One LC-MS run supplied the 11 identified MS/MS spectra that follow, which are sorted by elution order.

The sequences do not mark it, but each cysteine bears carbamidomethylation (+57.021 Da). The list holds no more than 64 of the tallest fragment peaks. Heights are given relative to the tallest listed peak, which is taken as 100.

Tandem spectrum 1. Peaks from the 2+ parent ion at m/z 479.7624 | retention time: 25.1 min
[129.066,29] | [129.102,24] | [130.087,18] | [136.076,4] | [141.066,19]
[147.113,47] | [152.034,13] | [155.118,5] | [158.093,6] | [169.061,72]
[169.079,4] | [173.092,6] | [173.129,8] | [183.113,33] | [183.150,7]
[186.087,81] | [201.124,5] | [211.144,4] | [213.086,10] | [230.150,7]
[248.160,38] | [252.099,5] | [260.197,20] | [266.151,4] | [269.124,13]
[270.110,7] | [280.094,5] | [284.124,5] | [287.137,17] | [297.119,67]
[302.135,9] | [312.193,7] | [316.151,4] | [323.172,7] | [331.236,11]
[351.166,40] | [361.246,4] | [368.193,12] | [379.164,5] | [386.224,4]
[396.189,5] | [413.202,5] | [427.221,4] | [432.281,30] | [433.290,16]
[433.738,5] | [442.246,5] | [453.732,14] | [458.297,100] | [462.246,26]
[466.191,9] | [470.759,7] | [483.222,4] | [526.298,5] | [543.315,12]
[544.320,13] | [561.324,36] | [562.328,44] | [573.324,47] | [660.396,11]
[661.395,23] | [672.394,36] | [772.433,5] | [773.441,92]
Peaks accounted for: y4 (458.297), y7 (773.441), b2 (186.087), b2-NH3 (169.061), y5 (573.324), y1 (147.113), y2 (248.160), y6 (672.394), TV-H2O internal (183.113), y1-H2O (129.102), y1-NH3 (130.087), b3 (287.137), b3-H2O (269.124), b4-H2O (368.193), DP internal (213.086), TV-CO internal (173.129), prec-H2O 2+ (470.759), PI-CO internal (183.150), y2-H2O (230.150), b3-NH3 (270.110), PIT internal (312.193), a2 (158.093), TV internal (201.124), TVDP internal (413.202), y8-H2O 2+ (442.246), PI internal (211.144), TVD internal (316.151), y3 (361.246), DPIT internal (427.221), b5-H2O (483.222)
Proposed sequence: GQTVDPITK (confident, 99%)
Taxon: Aspergillus oryzae

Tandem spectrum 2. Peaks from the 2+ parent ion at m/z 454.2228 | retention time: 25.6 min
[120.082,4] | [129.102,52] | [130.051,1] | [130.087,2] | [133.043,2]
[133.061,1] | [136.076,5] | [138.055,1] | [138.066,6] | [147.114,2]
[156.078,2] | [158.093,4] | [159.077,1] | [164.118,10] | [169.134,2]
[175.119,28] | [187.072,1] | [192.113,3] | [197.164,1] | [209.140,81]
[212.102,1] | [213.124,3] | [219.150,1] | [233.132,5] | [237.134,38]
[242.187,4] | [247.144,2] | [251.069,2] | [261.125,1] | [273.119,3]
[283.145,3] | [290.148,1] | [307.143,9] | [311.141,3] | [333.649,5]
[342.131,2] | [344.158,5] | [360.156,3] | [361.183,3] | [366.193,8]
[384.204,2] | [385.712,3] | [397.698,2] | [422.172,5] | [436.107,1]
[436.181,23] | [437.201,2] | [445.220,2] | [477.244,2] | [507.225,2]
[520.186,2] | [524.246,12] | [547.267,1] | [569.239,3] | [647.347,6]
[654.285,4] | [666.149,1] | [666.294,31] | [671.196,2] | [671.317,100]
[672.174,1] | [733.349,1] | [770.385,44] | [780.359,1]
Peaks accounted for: y5 (671.317), a2 (209.140), y6 (770.385), b2 (237.134), y1 (175.119), y4 (524.246), b3-H2O (366.193), immonium Y (136.076), y3-NH3 (344.158), y5-NH3 (654.285), y1-NH3 (158.093), immonium F (120.082), y2-NH3 (273.119), FY internal (311.141), FY-CO internal (283.145), y3 (361.183), b3 (384.204), y4-NH3 (507.225), prec-H2O 2+ (445.220), VF internal (247.144), AD-CO internal (159.077), AD internal (187.072), VF-CO internal (219.150), b4 (547.267), y2 (290.148)
Proposed sequence: HVFYADR (confident, 99%)
Taxon: Aspergillus oryzae

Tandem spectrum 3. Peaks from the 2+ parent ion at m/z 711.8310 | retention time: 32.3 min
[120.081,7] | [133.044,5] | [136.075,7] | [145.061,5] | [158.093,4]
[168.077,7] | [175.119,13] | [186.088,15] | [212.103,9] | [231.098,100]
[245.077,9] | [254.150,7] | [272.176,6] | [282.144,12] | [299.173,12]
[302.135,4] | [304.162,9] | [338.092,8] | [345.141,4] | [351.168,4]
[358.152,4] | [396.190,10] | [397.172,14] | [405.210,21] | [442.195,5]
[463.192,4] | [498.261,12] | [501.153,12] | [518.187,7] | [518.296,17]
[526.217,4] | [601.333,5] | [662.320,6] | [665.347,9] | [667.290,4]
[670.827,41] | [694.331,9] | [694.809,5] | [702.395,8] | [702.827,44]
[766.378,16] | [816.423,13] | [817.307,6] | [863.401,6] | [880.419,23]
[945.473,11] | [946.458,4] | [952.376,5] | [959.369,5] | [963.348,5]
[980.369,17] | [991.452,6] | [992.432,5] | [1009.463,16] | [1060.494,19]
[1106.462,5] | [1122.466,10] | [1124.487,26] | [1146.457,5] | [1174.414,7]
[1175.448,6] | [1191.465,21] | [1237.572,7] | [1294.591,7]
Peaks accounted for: TE internal (231.098), prec-H2O 2+ (702.827), y9 (1124.487), y7 (880.419), y3 (405.210), y9-CH4SO (1060.494), y4 (518.296), y6 (766.378), y8 (1009.463), b2 (186.088), b4-NH3 (397.172), y7-CH4SO (816.423), y1 (175.119), b3 (299.173), b3-NH3 (282.144), b4-H2O (396.190), y2 (304.162), DE internal (245.077), y11 (1294.591), y10 (1237.572), b2-H2O (168.077), y8-H2O (991.452), y7-NH3 (863.401), y5-CH4SO (601.333), y8-NH3 (992.432), ENT internal (345.141), a2 (158.093), b5-NH3 (526.217)
Proposed sequence: QGLDENTM[+15.9949]LTER (confident, 99%)
Taxon: Aspergillus oryzae

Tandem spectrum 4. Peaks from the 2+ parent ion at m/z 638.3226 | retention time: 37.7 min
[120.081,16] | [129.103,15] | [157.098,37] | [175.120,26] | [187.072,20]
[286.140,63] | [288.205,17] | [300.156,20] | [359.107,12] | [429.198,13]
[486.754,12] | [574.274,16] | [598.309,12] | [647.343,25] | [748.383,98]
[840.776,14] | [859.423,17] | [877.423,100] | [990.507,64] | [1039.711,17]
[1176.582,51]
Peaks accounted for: y7 (877.423), y6 (748.383), y8 (990.507), b3 (286.140), y10 (1176.582), b2 (157.098), y1 (175.120), y5 (647.343), GE internal (187.072), GEL internal (300.156), y7-H2O (859.423), y2 (288.205), a2 (129.103), GELE internal (429.198), y8-H2O 2+ (486.754)
Proposed sequence: VGELETTEEIR (confident, 99%)
Taxon: Aspergillus oryzae

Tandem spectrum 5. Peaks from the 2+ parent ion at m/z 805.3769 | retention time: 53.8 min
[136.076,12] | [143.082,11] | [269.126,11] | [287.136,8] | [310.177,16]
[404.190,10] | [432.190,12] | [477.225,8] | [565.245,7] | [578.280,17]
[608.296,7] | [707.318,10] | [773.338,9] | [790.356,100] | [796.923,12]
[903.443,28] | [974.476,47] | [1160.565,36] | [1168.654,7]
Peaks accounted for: y7 (790.356), y9 (974.476), y10 (1160.565), y8 (903.443), y5 (578.280), immonium Y (136.076), b5-H2O (432.190), b4-H2O (269.126), b2 (143.082), b7 (707.318), y7-NH3 (773.338), y4 (477.225), b4 (287.136)
Proposed sequence: AAGSYWALPDTSNEK (confident, 99%)
Taxon: Aspergillus oryzae

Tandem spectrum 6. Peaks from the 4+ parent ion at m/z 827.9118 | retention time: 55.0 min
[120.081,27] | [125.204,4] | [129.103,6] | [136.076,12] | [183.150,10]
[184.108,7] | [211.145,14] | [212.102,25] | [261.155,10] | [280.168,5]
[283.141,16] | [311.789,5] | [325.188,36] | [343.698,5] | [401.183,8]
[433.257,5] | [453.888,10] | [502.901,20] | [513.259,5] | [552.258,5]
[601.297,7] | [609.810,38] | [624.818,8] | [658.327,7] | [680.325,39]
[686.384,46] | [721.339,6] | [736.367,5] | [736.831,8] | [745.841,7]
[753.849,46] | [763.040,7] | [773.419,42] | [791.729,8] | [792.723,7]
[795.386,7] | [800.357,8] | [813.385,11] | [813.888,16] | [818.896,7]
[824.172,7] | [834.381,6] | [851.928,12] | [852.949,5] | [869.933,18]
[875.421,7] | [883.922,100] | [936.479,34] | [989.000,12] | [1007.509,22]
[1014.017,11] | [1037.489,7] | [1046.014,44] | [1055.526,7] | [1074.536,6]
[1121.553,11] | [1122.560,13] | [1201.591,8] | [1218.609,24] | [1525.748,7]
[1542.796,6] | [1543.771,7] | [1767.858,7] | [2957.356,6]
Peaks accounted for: b16 2+ (883.922), b14 2+ (753.849), y6 (686.384), b19 2+ (1046.014), y7 (773.419), b13 2+ (680.325), y11 2+ (609.810), PLN internal (325.188), y8 (936.479), immonium F (120.081), NP internal (212.102), y11 (1218.609), y9 (1007.509), b14 3+ (502.901), PNA internal (283.141), IP internal (211.145), y10 isotope (1122.560), b18 2+ (989.000), immonium Y (136.076), y10 (1121.553), b13 3+ (453.888), y2 (261.155), IP-CO internal (183.150), b22 3+ (791.729), y11-NH3 (1201.591), b16-NH3 2+ (875.421), y11-NH3 2+ (601.297), NP-CO internal (184.108), y12-NH3 2+ (658.327), y14-NH3 (1525.748), b19-NH3 2+ (1037.489), y14 (1542.796), y1-H2O (129.103), b4 (433.257), y6 2+ (343.698)
Proposed sequence: VPVHNNNRDGAGQM[+15.9949]FIPLNPNAYSPNTLNK (fairly confident, 90%)
Taxon: Aspergillus oryzae

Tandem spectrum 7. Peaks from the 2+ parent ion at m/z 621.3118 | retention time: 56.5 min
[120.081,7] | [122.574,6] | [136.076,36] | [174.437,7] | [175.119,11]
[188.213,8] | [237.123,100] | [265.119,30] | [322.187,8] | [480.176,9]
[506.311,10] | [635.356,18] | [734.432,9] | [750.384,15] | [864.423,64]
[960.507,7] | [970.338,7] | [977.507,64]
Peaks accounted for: a2 (237.123), y7 (864.423), y8 (977.507), immonium Y (136.076), b2 (265.119), y5 (635.356), y6 (750.384), y1 (175.119), y4 (506.311), y2 (322.187), immonium F (120.081)
Proposed sequence: TYINDEALFR (confident, 99%)
Taxon: Aspergillus oryzae

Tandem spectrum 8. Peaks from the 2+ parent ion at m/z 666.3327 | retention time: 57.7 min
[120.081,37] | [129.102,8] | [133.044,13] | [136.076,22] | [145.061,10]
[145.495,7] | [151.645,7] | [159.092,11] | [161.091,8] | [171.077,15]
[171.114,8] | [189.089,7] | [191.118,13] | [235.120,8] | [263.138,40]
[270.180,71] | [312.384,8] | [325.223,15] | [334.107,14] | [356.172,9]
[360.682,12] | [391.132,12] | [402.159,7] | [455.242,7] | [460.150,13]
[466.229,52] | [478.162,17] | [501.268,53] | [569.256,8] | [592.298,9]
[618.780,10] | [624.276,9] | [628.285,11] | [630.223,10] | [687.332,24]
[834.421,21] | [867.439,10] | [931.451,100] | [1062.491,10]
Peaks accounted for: y9 (931.451), b3 (270.180), y5 (501.268), y9 2+ (466.229), immonium F (120.081), y7 (687.332), y10 (1062.491), b2 (171.114), y1-H2O (129.102)
Proposed sequence: LGVMPFGEPGAEK (fairly confident, 90%)
Taxon: Aspergillus oryzae

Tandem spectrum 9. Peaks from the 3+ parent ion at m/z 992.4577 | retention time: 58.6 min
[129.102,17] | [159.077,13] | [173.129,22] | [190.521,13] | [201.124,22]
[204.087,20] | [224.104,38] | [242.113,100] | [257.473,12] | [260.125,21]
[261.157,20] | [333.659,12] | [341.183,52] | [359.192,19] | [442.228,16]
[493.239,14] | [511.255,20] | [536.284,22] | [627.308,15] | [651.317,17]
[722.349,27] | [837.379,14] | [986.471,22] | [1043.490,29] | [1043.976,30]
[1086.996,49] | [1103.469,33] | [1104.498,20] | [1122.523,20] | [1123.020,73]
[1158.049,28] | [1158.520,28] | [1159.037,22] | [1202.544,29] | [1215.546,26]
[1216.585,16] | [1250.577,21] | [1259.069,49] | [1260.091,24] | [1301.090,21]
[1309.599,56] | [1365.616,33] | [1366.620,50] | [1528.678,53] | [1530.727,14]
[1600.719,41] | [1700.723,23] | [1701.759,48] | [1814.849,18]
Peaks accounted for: b3-H2O (242.113), y12 (1528.678), b4-H2O (341.183), y11 isotope (1366.620), y20 2+ (1086.996), y9 (1103.469), y11 (1365.616), y10 (1202.544), y19 2+ (1043.490), y22 2+ (1158.049), y6 (722.349), y17 2+ (986.471), TV internal (201.124), y4 (536.284), TV-CO internal (173.129), b3 (260.125), y21 2+ (1122.523), y2 (261.157), b4 (359.192), y1-H2O (129.102), y5 (651.317), b5-H2O (442.228), y7 (837.379), b2 (159.077)
Proposed sequence: ASTVTSNAASGGSALTAYYVEHDADFQNK (confident, 99%)
Taxon: Aspergillus oryzae

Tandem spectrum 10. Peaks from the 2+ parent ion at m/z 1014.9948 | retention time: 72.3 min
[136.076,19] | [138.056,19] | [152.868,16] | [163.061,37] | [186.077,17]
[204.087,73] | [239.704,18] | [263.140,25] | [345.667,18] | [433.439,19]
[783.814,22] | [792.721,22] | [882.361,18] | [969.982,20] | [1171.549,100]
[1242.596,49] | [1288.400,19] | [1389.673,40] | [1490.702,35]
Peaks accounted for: y9 (1171.549), y10 (1242.596), y11 (1389.673), y12 (1490.702), b2 (263.140), immonium Y (136.076)
Proposed sequence: YVYLTFAPDNEWQVQR (fairly confident, 90%)
Taxon: Aspergillus oryzae

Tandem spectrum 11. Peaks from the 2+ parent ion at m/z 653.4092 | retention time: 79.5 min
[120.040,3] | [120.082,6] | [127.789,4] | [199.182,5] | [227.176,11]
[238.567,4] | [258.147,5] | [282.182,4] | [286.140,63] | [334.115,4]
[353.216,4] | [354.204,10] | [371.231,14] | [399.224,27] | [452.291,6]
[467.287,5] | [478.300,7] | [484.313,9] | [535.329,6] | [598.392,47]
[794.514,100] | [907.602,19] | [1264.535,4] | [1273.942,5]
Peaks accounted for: y8 (794.514), b3 (286.140), y6 (598.392), b4 (399.224), y9 (907.602), a4 (371.231), LL internal (227.176), y5-NH3 (484.313), PVPAL internal (478.300), LL-CO internal (199.182), a3 (258.147), PAL internal (282.182)
Proposed sequence: GDLLLPVPALGIK (fairly confident, 90%)
Taxon: Aspergillus oryzae

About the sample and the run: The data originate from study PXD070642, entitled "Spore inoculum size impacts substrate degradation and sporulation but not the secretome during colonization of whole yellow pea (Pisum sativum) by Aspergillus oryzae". The study's record names Lathyrus oleraceus and Aspergillus oryzae RIB40. The study asks how spore inoculum size affects solid-state fermentation of whole yellow pea by Aspergillus oryzae, grown for 7 days. Aqueous extracts of colonized peas from different inoculum sizes were compared by secretome proteomics, alongside enzyme assays, colonization, biomass loss and sporulation. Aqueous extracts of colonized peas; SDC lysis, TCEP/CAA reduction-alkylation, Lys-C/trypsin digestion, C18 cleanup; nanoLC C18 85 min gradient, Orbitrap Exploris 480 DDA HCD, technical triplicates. The sample: material: aqueous extract of colonized pea; time: 7 days; medium: whole yellow pea (solid-state fermentation). Proteins were subjected to digestion with trypsin. Instrument of acquisition: Orbitrap Exploris 480.